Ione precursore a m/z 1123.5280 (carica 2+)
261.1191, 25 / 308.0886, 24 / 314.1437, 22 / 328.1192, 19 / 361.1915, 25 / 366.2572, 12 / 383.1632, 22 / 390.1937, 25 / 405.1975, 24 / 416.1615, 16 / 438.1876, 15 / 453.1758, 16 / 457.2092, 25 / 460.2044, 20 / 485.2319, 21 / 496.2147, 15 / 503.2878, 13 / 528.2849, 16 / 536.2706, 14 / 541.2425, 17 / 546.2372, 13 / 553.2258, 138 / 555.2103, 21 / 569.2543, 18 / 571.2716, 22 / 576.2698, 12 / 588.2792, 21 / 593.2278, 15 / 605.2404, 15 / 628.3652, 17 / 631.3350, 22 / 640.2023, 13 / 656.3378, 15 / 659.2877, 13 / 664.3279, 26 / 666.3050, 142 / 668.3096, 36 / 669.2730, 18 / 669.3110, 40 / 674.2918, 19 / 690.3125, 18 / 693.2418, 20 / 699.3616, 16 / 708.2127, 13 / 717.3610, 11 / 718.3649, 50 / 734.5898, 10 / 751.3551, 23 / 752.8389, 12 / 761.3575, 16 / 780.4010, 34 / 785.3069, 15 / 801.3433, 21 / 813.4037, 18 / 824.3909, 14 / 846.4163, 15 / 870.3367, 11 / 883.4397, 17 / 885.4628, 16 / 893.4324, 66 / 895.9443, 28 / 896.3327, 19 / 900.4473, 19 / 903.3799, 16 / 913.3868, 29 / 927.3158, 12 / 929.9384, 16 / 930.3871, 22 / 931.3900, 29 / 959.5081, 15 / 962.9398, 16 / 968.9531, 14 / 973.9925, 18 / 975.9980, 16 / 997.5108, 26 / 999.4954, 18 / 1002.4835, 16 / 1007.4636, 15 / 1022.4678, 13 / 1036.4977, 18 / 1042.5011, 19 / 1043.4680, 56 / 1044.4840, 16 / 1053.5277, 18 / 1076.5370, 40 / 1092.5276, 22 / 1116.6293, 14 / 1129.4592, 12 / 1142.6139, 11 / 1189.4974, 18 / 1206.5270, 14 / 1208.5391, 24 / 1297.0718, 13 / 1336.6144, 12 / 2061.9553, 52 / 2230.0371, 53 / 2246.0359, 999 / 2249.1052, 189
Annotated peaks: 553.2258 (y5); 666.3050 (y6 +I); 893.4324 (y8 +NI); 314.1437 (b3 +ANQ); 801.3433 (b8); 930.3871 (b9 +E); 1043.4680 (b10 +L); 1206.5270 (b11 +Y); 1022.4678 (y18-NH3^2+); 1189.4974 (b11-NH3); 2246.0359 (p)
Sequence: ANQGSQSQELYFNIIGM(ox)DSK
Confidence: high, 90%
Modifications: oxidation on M17
Chemical formula: C95H148N26O35S
Calculated monoisotopic mass: 2245.0321 Da
Error: +4.2 ppm
Matched intensity: 45%
Organism: Saccharomyces cerevisiae
Neutral mass: 2245.041 Da
Order taken from the database: A1-Q3, G4-Q8, N13-I14, G16-K20

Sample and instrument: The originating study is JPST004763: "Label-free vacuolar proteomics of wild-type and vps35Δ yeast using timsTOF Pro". In terms of species, the sample is from Saccharomyces cerevisiae. Proteins were proteolysed with trypsin. Measurements were performed with timsTOF Pro as the instrument.